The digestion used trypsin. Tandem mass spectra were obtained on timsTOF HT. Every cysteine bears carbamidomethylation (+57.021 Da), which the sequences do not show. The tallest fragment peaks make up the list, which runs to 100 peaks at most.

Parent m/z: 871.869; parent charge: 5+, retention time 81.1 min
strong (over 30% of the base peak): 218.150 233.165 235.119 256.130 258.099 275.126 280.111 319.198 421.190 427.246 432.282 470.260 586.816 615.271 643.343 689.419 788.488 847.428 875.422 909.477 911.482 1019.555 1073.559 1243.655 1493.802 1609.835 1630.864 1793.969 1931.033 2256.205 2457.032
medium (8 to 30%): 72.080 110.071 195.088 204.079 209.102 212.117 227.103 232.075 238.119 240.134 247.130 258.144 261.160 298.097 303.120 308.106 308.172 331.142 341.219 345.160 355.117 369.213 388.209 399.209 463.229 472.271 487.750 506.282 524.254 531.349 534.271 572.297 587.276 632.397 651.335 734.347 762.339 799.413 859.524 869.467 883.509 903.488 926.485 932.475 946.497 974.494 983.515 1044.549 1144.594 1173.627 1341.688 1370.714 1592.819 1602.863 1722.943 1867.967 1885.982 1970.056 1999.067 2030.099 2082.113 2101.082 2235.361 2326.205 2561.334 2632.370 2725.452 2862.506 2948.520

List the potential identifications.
{"FLGHCFLVVVAIHHPSALTPEVHASLDKFLCAVGTVLTAK": 0.99}

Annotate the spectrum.
72.080: imm V, 110.071: imm H, 195.088: int. GH, 204.079: int. CA-CO, 209.102: int. HA, 218.150: y2, 227.103: int. PE, 232.075: int. CA, 233.165: a2, 235.119: int. HP, 238.119: int. PSA-H2O, 240.134: int. VGT-H2O, 247.130: int. HH-CO, 256.130: int. PSA, 258.144: int. VGT, 261.160: b2, 275.126: int. HH, 280.111: int. CF-CO, 298.097: int. HC, 308.106: int. CF, 308.172: int. LGH, 319.198: y3, 331.142: int. CAV, 345.160: int. LCA, 355.117: int. GHC, 369.213: int. PSAL, 388.209: int. IHH, 421.190: int. CFL, 432.282: y4, 463.229: int. PEVH, 470.260: int. PSALT, 487.750: b8++, 531.349: y5, 586.816: b10++, 587.276: a5, 615.271: b5, 632.397: y6, 689.419: y7, 734.347: a6, 762.339: b6, 788.488: y8, 847.428: a7, 859.524: y9, 875.422: b7, 946.497: a8, 974.494: b8, 983.515: b27+++, 1019.555: y10, 1073.559: b9, 1243.655: b11, 1493.802: b13, 1602.863: a14, 1630.864: b14, 1722.943: y16, 1793.969: y17, 1867.967: b17-H2O, 1885.982: b17, 1931.033: y18, 1999.067: b18, 2030.099: y19, 2082.113: b19-H2O, 2256.205: y21, 2326.205: b21, 2725.452: y26, 2862.506: y27, 2948.520: b27

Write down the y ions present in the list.
y2, y3, y4, y5, y6, y7, y8, y9, y10, y16, y17, y18, y19, y21, y26 and y27.

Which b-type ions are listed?
b2, b5, b6, b7, b8, b9, b10, b11, b13, b14, b17, b18, b21 and b27.

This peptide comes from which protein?
Hemoglobin subunit alpha-A (A0A8B9IHK4, Anser cygnoides), residues 101 to 140 (other genes whose proteins hold it: 1).